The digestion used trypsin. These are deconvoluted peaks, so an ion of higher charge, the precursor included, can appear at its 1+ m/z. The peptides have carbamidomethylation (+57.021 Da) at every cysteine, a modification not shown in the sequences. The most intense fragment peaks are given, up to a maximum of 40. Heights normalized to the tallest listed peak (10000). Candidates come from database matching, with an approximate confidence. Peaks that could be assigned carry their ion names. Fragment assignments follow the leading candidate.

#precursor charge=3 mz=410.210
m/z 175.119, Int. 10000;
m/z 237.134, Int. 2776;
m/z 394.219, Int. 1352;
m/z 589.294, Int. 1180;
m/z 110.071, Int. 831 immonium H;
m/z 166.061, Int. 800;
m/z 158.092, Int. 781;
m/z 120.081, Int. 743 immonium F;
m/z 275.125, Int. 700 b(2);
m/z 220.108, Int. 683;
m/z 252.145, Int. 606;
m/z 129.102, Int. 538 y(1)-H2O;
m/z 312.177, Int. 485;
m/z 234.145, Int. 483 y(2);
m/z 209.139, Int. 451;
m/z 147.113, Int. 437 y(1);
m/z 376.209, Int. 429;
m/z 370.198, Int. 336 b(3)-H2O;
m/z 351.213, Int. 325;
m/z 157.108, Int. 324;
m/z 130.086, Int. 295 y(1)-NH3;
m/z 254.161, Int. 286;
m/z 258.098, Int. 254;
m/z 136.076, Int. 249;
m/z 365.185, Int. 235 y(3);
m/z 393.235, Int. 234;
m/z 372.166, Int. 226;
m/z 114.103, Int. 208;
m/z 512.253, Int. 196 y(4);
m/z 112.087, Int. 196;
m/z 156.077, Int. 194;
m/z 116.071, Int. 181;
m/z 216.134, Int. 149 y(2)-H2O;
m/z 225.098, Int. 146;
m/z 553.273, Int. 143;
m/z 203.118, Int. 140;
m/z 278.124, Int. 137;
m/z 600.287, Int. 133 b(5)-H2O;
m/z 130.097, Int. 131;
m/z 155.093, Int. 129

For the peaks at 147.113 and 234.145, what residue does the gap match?
The interval measures 87.032 and matches serine (S), residue mass 87.032.

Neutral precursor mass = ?
1227.608 Da, calculated as (m/z − 1.00728) × 3.

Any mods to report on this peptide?
None to report.

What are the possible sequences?
1. HHLTEVFMSK 99%